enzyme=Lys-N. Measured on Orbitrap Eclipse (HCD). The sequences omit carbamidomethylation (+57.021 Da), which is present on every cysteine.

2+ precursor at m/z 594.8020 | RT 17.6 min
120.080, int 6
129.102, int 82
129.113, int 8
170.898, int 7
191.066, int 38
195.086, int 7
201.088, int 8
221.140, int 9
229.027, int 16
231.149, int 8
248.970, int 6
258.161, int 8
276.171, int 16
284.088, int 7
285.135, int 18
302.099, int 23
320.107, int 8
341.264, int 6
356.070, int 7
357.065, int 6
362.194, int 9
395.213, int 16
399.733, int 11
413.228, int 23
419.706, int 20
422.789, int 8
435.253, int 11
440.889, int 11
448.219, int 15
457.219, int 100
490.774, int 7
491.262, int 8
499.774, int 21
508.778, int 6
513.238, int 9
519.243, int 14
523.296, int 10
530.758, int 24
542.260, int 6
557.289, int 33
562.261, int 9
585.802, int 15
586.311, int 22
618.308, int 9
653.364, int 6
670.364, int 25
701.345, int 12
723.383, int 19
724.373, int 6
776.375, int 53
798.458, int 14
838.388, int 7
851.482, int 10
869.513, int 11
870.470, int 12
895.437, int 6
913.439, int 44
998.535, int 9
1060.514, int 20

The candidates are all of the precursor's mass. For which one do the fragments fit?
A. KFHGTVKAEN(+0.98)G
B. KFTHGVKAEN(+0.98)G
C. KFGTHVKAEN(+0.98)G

Option: A; peptide: KFHGTVKAEN(+0.98)G. b and y ions matched to peaks: 19 for A, 17 for B and 17 for C.

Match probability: 0.99
What each peak is: 120.080 = imm(F), 191.066 = y2, 195.086 = int HG, 201.088 = int AE, 258.161 = b2-18, 276.171 = b2, 285.135 = int FH, 302.099 = y3-18, 320.107 = y3, 395.213 = b3-18, 399.733 = b7^2+, 413.228 = b3, 435.253 = b8^2+, 448.219 = y9-18^2+, 457.219 = y9^2+, 490.774 = b9-18^2+, 491.262 = b9-17^2+, 499.774 = b9^2+, 519.243 = y5, 530.758 = y10^2+, 557.289 = b10^2+, 585.802 = p-18^2+, 618.308 = y6, 670.364 = b6, 701.345 = y7-18, 776.375 = y8, 798.458 = b7, 851.482 = b8-18, 869.513 = b8, 895.437 = y9-18, 913.439 = y9, 998.535 = b9, 1060.514 = y10